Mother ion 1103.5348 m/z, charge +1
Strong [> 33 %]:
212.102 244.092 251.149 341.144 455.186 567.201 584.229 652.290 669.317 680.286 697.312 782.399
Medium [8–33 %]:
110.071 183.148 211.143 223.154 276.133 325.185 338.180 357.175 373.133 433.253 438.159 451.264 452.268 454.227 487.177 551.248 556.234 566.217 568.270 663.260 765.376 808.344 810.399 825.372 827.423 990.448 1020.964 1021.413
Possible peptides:
#1 IPNENELQF (confident, 99%)
PTMs: none
Chemical formula: C49H74N12O17
Explained intensity: 60%
Backbone bonds with an ion: 7 of 8
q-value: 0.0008
Protein: AP-2 complex subunit beta (AP2B1, P63010)
Ions assigned: {"697.312": "b6", "584.229": "int. PNENE", "341.144": "int. PNE", "680.286": "b6-NH3", "669.317": "a6", "455.186": "int. PNEN", "782.399": "a7", "990.448": "y8", "454.227": "b4", "568.270": "b5", "810.399": "b7", "357.175": "int. NEL", "487.177": "int. NENE", "551.248": "b5-NH3", "211.143": "b2", "325.185": "b3", "373.133": "int. ENE", "183.148": "a2", "276.133": "y2-H2O"}

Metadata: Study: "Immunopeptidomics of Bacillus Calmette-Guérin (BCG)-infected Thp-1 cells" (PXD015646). Sample details: organism: Homo sapiens infected with Mycobacterium bovis BCG; strain: THP-1; material: macrophage-like cells (PMA-differentiated); treatment: infection with BCG-GFP; extract: HLA class I-bound peptides (W6/32 immunoprecipitation); fraction: pooled odd HPLC fractions. The peptides under study were measured in the absence of a protease digestion step. Note that the instrument was Orbitrap Fusion Lumos.